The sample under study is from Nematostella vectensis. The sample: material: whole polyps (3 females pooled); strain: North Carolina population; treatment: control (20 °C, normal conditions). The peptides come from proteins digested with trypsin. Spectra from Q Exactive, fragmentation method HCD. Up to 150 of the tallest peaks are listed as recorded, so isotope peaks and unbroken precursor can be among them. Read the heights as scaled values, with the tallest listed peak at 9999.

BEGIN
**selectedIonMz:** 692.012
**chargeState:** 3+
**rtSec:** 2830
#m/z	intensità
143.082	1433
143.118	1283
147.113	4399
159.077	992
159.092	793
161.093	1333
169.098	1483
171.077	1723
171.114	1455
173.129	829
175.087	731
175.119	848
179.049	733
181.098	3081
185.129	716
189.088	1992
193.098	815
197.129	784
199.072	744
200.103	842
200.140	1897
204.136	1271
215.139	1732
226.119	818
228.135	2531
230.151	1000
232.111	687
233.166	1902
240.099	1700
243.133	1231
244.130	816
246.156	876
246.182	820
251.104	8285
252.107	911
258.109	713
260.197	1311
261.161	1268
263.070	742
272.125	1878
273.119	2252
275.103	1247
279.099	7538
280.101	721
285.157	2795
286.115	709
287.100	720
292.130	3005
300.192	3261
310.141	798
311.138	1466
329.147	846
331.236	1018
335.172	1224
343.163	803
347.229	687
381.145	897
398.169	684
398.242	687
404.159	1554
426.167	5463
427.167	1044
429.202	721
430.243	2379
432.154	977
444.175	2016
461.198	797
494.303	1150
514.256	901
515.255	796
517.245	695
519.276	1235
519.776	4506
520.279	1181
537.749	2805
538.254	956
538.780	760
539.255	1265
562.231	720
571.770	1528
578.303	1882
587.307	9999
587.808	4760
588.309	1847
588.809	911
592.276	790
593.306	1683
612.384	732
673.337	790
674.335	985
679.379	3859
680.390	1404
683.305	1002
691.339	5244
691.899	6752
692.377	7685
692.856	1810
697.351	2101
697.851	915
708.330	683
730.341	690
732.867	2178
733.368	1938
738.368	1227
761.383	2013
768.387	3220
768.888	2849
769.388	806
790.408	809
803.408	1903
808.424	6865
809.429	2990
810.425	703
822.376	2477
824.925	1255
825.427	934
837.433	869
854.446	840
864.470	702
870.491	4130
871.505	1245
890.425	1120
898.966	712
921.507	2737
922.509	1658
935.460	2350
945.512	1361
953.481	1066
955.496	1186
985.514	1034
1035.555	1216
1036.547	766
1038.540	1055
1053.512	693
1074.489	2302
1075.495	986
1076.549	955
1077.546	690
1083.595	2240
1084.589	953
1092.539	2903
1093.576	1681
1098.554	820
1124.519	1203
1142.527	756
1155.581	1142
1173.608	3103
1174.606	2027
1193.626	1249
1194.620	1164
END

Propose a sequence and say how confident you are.
- DYFLAAGYPPDHDKHTVK: 99%

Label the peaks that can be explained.
587.307 (y10++), 251.104 (a2), 279.099 (b2), 426.167 (b3), 587.808 (y10++ isotope), 147.113 (y1), 768.387 (y14++), 1173.608 (y10), 292.130 (AGY internal), 768.888 (y14++ isotope), 732.867 (y13++), 697.351 (y12++), 1174.606 (y10 isotope), 733.368 (y13++ isotope), 578.303 (y10-H2O++), 588.309 (y10++ 2nd isotope), 539.255 (b4), 824.925 (y15++), 427.167 (b3 isotope), 1076.549 (y9), 825.427 (y15++ isotope), 697.851 (y12++ isotope), 252.107 (a2 isotope), 588.809 (y10++ 3rd isotope), 200.103 (AAG internal), 246.182 (y2), 769.388 (y14++ 2nd isotope), 310.141 (PPD internal), 592.276 (b5-H2O), 538.780 (y9++), 612.384 (y5), 280.101 (b2 isotope), 562.231 (PPDHD internal), 864.470 (y7), 1077.546 (y9 isotope), 347.229 (y3), 398.169 (a3)

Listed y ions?
y1, y2, y3, y5, y7, y9, y10, y12, y13, y14 and y15.